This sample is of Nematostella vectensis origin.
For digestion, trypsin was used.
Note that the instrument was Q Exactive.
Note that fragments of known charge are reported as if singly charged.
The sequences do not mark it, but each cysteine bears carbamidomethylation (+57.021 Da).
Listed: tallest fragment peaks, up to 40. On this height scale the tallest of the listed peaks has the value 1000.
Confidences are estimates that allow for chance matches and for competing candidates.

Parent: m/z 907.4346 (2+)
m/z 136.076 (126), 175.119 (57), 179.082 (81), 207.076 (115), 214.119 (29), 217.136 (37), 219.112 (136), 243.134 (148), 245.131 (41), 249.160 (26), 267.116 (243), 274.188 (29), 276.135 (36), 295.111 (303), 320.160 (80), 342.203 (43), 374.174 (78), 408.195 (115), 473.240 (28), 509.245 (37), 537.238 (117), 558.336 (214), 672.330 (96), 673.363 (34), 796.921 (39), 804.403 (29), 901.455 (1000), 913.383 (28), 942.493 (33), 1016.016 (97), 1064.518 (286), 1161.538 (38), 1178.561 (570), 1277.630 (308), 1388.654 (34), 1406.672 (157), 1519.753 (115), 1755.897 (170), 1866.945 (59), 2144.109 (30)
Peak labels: 175.119 y1 +R, 274.188 y2 +V, 558.336 y5 +NGI, 673.363 y6 +D, 804.403 y7 +M, 901.455 y8 +P, 1064.518 y9 +Y, 1178.561 y10 +N, 1277.630 y11 +V, 1406.672 y12 +E, 1519.753 y13 +L, 295.111 b2 +YM, 408.195 b3 +L, 537.238 b4 +E, 1161.538 y10-NH3, 1388.654 y12-H2O, 267.116 a2, 509.245 a4, 214.119 VN internal, 217.136 ML-CO internal, 243.134 LE internal, 245.131 ML internal, 342.203 LEV internal, 374.174 MLE internal, 473.240 MLEV internal, 136.076 imm. Y
Putative peptide: YMLEVNYPMDNGIVR - 99%
Modifications: none | Monoisotopic mass: 1812.8539 Da | Precursor mass error: +0.4 ppm | Share of listed intensity explained: 80% | Bond coverage: 11 of 14 | Order taken from the database: Y1-M2, N11-I13